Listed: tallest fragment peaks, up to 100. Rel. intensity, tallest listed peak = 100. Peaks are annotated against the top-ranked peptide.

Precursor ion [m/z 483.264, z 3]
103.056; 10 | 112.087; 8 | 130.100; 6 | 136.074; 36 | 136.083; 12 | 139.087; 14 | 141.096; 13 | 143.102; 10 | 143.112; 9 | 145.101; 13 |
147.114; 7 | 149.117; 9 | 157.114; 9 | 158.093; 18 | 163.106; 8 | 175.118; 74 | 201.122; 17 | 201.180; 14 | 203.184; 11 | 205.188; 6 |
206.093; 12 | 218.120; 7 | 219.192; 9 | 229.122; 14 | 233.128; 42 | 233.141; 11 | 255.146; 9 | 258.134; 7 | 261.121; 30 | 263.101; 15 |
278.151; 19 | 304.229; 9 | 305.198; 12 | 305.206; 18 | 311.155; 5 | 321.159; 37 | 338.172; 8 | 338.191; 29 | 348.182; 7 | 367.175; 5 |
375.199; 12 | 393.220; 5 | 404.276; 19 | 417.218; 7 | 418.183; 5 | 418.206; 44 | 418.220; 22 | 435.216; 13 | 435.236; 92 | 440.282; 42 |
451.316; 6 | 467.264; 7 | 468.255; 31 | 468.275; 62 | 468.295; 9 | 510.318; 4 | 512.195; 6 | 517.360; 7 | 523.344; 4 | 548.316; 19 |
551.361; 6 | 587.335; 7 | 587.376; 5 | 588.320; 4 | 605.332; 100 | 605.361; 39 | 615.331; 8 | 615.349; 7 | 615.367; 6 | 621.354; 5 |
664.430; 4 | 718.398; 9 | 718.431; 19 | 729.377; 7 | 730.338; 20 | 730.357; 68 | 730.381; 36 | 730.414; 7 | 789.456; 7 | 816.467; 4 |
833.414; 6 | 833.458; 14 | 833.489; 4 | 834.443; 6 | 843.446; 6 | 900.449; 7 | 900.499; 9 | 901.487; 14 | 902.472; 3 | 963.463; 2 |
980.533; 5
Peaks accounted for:
ion	m/z
y1	175.12
y2	338.19
y3	435.24
y3^2	218.12
y4	548.32
y5	605.33
y6	718.43
y7	833.46
y7^2	417.22
y8	980.53
b1	468.28
b2	615.35
b3	730.38
b4	843.45
b5	900.50
y1-NH3	158.09
y2-NH3	321.16
y3-NH3	418.21
y5-NH3	588.32
y8-NH3	963.46
a1	440.28
a2	587.34
DL-CO internal	201.12
DL internal	229.12
PY-CO internal	233.13
PY internal	261.12
FD internal	263.10
imm. R-NH3	112.09
imm. Y	136.07
Leading candidate: (itraq8)-YFDLGLPYR (confidence 99%)
Mods: an iTRAQ 8-plex tag on the N-terminus
Cleavages seen: 8 of 8
Protein match: Isocitrate dehydrogenase [NADP] (Ahy_A07g032256, A0A444YCA5)
Location: 43-51
Precursor neutral mass: 1446.770 Da
Residues the ladder does not order: none

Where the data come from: Sample species: Arachis hypogaea. The sample: run type: fraction series; material: shell; extract: high-pH reversed-phase peptide fraction; itraq channels: mixed treatment conditions. Protease used: trypsin. The mass spectrometer used for acquisition was TripleTOF 5600.